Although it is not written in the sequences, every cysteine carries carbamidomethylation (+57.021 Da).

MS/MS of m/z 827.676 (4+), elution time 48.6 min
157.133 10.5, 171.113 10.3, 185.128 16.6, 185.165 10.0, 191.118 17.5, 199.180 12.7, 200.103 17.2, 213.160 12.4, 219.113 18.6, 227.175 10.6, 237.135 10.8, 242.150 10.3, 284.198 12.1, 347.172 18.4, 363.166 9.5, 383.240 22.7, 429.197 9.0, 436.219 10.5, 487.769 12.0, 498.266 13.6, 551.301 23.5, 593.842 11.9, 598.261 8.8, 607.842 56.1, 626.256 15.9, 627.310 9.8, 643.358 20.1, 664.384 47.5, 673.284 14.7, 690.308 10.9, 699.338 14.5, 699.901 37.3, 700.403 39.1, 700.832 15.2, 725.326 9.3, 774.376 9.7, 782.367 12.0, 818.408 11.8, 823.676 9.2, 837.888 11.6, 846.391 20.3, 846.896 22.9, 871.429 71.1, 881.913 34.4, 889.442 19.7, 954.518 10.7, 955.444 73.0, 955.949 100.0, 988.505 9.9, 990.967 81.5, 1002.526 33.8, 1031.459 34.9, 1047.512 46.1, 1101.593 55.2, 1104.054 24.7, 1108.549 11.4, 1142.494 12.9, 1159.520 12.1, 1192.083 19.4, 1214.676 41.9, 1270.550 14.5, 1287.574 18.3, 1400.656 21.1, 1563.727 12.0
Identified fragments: 383.240 is y(3); 498.266 is y(4); 627.310 is y(5); 774.376 is y(6); 871.429 is y(7); 436.219 is y(7)(2+); 1031.459 is y(8); 1159.520 is y(9); 1287.574 is y(10); 1400.656 is y(11); 700.832 is y(11)(2+); 1563.727 is y(12); 782.367 is y(12)(2+); 846.391 is y(13)(2+); 881.913 is y(14)(2+); 955.444 is y(15)(2+); 990.967 is y(16)(2+); 1047.512 is y(17)(2+); 1104.054 is y(18)(2+); 171.113 is b(2); 429.197 is b(4); 690.308 is b(6); 818.408 is b(7); 889.442 is b(8); 1002.526 is b(9); 1101.593 is b(10); 551.301 is b(10)(2+); 1214.676 is b(11); 607.842 is b(11)(2+); 664.384 is b(12)(2+); 699.901 is b(13)(2+); 954.518 is b(17)(2+); 1142.494 is y(9)-NH3; 1270.550 is y(10)-NH3; 837.888 is y(13)-NH3(2+); 673.284 is b(6)-NH3; 157.133 is internal-AL-CO; 185.128 is internal-AL; 185.165 is internal-LV-CO; 191.118 is internal-AF-CO; 199.180 is internal-LI-CO; 200.103 is internal-AQ; 213.160 is internal-LV; 219.113 is internal-AF; 227.175 is internal-LI; 237.135 is internal-HV; 242.150 is internal-LQ; 284.198 is internal-ALV; 347.172 is internal-FAQ; 363.166 is internal-AQY; 626.256 is internal-PFEDH; 725.326 is internal-PFEDHV; 700.403 is b(13)(2+) 13C; 846.896 is y(13)(2+) 13C; 955.949 is y(15)(2+) 13C
Leading candidate: LGEENFKALVLIAFAQYLQQCPFEDHVK
ID confidence: confident, 99%
Calculated mass: 3306.6747 Da; Cleavages seen: 22 of 27; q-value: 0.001; Specificity: one end was not made by the enzyme

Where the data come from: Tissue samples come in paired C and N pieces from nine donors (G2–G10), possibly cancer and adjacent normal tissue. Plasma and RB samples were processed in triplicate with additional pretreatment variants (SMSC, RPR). Sample details: material: plasma. Digestion of the proteins employed trypsin. For these spectra the fragmentation method was HCD.